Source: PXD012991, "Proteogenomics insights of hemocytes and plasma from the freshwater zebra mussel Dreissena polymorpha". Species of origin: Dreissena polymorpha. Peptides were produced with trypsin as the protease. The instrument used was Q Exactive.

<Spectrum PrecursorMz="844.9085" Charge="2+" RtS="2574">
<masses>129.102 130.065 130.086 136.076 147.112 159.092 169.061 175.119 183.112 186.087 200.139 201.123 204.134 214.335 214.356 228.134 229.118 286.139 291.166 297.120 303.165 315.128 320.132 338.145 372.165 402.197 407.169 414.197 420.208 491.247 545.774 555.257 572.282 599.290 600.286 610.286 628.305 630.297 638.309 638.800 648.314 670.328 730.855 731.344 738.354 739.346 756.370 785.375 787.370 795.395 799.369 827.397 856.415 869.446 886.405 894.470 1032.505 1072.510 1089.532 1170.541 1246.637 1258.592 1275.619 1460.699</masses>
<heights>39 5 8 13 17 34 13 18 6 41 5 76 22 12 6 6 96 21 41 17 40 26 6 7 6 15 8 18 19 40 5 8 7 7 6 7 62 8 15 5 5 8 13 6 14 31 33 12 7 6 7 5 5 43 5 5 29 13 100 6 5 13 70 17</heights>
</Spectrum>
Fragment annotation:
129.102 y1-H2O
130.086 y1-NH3
136.076 imm(Y)
147.112 y1
159.092 imm(W)
186.087 internal GQ
201.123 a2
204.134 y2
229.118 b2
286.139 b3
291.166 y3
297.120 internal EGQ-H2O
315.128 internal EGQ
320.132 internal HAE-H2O
338.145 internal HAE
372.165 internal GQW
402.197 y4-H2O
407.169 internal WGY
414.197 b4
420.208 y4
491.247 y5
572.282 a5
600.286 b5
610.286 y6-H2O
628.305 y6
638.309 y11²⁺
730.855 y13²⁺
738.354 y7-H2O
739.346 y7-NH3
756.370 y7
869.446 y8
1032.505 y9
1072.510 y10-NH3
1089.532 y10
1258.592 y11-NH3
1275.619 y11
1460.699 y13
Putative peptide: VEGQWGYIQHAESGK [99%]
Molecular formula: C75H109N21O24
Monoisotopic mass: 1687.7954 Da
Intensity explained: 82%
Bonds covered: 13 of 14
Source protein: Uncharacterized protein (DPMN_089093, A0A9D4KVR5)
Protein positions: 48-62
Organism: Dreissena polymorpha
Neutral mass: 1687.802 Da
Order not shown by the fragments: V1-E2